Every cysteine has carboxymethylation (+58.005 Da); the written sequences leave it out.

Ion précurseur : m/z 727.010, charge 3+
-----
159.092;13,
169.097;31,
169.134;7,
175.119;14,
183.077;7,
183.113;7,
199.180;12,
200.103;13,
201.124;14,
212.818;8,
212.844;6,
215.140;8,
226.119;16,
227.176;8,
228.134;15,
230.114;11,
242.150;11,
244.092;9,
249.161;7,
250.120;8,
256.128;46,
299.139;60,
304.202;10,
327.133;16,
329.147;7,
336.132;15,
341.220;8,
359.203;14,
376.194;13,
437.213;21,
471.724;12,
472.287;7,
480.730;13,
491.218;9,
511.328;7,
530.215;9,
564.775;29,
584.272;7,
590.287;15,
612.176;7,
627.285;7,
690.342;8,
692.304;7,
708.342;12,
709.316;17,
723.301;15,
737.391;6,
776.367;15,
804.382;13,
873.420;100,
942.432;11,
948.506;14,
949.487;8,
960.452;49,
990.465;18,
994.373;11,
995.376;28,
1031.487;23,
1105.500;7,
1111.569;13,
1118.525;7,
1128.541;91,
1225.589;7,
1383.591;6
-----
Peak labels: {"175.119": "y1", "359.203": "y3", "690.342": "y6", "804.382": "y7", "990.465": "y8", "1118.525": "y9", "723.301": "b6", "159.092": "immonium W"}
Shortlist: {"N(deam)HLDQNPQLQWNTTEPSR": "50%", "NHLDQN(deam)PQLQWNTTEPSR": "30%", "something unlisted": "20%"}
Measured neutral mass: 2178.008 Da

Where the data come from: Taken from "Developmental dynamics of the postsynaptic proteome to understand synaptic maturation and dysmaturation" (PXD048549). Species in the dataset: Callithrix jacchus and Mus musculus. Sample details: health: normal; time: adult; extract: postsynaptic density fraction. The protease here was trypsin. Tandem mass spectra were obtained on Q Exactive HF-X by means of HCD fragmentation.